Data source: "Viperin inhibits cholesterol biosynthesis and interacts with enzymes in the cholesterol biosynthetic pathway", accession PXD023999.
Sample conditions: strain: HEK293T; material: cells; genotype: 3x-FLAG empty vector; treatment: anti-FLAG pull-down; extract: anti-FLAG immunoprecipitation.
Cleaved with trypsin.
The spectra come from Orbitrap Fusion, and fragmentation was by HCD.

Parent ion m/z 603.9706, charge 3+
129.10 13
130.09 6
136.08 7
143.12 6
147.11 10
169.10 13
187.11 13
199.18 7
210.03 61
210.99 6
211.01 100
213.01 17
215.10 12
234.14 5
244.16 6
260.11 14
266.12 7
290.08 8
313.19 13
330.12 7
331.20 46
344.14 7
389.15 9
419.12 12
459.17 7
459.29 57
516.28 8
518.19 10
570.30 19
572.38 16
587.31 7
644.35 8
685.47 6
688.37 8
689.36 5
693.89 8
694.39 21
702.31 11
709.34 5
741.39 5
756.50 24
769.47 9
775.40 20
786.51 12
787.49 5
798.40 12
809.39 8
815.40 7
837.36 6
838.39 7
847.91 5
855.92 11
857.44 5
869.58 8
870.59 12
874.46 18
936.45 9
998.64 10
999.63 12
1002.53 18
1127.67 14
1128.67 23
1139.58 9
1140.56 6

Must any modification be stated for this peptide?
No, nothing to report.

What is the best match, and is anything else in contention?
VDDLDIHQVSTAGQPSK (secure, 99%)

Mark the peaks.
- y1-H2O, 129.10
- y1-NH3, 130.09
- y1, 147.11
- a2, 187.11
- b2, 215.10
- y2, 234.14
- y3-H2O, 313.19
- b3, 330.12
- y3, 331.20
- int. DDL, 344.14
- int. DDLD, 459.17
- y5, 516.28
- y11++, 570.30
- y6, 587.31
- y7, 688.37
- y8, 775.40
- y15++, 798.40
- y16++, 855.92
- y9-NH3, 857.44
- y9, 874.46
- b8, 936.45
- y10, 1002.53
- y11, 1139.58

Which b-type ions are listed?
b2, b3 and b8.